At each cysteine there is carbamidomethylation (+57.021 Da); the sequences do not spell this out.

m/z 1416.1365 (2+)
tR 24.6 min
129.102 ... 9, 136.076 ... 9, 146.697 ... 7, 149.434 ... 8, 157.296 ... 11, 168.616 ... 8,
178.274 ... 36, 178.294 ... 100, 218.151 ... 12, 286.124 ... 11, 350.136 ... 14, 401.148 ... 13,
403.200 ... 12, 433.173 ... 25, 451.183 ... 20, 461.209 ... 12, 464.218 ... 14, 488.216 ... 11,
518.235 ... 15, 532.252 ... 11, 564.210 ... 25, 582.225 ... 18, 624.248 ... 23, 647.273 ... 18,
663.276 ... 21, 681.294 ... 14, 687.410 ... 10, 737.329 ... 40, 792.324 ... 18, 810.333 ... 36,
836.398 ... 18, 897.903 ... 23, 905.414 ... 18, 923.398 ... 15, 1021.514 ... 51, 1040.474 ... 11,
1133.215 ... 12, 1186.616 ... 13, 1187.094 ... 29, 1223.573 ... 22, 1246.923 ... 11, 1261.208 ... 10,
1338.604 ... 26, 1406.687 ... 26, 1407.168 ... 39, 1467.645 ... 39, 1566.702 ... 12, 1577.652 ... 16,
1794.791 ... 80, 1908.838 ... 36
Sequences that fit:
  YDATMVEINPMVEDSDGKVLCMDAK, probability 99%
Mods: only the fixed ones | Precursor mass error: +1.8 ppm | Bond coverage: 17 of 24 | Protein match: Succinate--CoA ligase [ADP-forming] subunit beta, mitochondrial (Sucla2, Q9Z2I9) | Protein positions: 250-274 | Species: Mus musculus | Measured neutral mass: 2830.258 Da
Identified fragments:
129.102 → y1-H2O+
136.076 → imm. Y
218.151 → y2+
350.136 → b3+
403.200 → ATMV internal
433.173 → b4-H2O+
451.183 → b4+
461.209 → TMVE internal
464.218 → y4+
564.210 → b5-H2O+
582.225 → b5+
624.248 → y5+
663.276 → b6-H2O+
681.294 → b6+
737.329 → y6+
792.324 → b7-H2O+
810.333 → b7+
836.398 → y7+
897.903 → y16++
905.414 → b8-H2O+
1021.514 → y9+
1223.573 → y11+
1338.604 → y12+
1467.645 → y13+
1566.702 → y14+
1794.791 → y16+
1908.838 → y17+

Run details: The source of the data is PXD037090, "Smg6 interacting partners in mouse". Source species: Mus musculus. The sample: material: chromatoid body from testis; genotype: control (Smg6 floxed, Ngn3-Cre negative); extract: DDX4 immunoprecipitation (chromatoid body isolation). Cleaved with trypsin. Fragment spectra were generated by HCD and measured on LTQ Orbitrap Elite.